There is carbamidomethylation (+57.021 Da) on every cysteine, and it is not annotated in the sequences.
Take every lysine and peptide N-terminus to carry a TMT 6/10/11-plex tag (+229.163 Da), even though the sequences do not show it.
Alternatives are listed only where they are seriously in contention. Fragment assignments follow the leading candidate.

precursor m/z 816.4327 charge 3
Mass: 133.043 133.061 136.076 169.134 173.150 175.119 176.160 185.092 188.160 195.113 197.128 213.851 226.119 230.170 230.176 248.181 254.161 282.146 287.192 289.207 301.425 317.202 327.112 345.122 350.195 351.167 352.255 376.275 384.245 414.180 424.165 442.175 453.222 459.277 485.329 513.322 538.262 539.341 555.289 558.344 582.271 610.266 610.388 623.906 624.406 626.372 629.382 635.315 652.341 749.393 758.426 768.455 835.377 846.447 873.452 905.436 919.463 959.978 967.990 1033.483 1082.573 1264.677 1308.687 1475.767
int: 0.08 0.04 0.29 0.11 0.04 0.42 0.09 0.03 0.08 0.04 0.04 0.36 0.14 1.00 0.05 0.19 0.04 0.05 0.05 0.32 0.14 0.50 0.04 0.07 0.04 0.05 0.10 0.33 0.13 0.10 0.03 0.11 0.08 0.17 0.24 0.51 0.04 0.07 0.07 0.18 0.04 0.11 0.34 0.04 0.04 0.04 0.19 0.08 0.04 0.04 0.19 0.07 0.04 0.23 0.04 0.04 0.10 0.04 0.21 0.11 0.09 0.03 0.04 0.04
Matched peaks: 175.119 = y1 +R; 555.289 = y5; 652.341 = y6 +P; 749.393 = y7 +P; 846.447 = y8 +P; 919.463 = y17++; 967.990 = y18++ +P; 317.202 = b1 +S; 513.322 = b3 +PV; 538.262 = y5-NH3; 635.315 = y6-NH3; 1082.573 = y10-NH3; 1475.767 = y14-H2O; 289.207 = a1; 485.329 = a3; 282.146 = int(PPS); 327.112 = int(PSC-H2O); 345.122 = int(PSC); 442.175 = int(PPSC); 610.266 = int(PPSCPA); 133.043 = immonium C(cam); 230.170 = whole tag
Sequences that fit:
* SPVPPSCPAPQ(+0.98)PRPPPPPGER, 0.65
* SPVPPSCPAPQPRPPPPPGER as its M+1 isotope, 0.20
Either deamidation, or the instrument picked a heavier isotope.
Measured neutral mass: 2446.276 Da

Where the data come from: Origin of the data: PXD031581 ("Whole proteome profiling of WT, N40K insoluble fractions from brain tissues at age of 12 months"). Species of origin: Mus musculus. Conditions of this sample: run type: fraction series; material: hippocampus; time: 12 months of age; extract: RIPA-insoluble fraction (8 M urea, 2% SDS); tmt mix: wild type and N40K transgenic; fraction: 35. The peptides result from digestion with trypsin. Instrument: Q Exactive HF (fragmentation by HCD).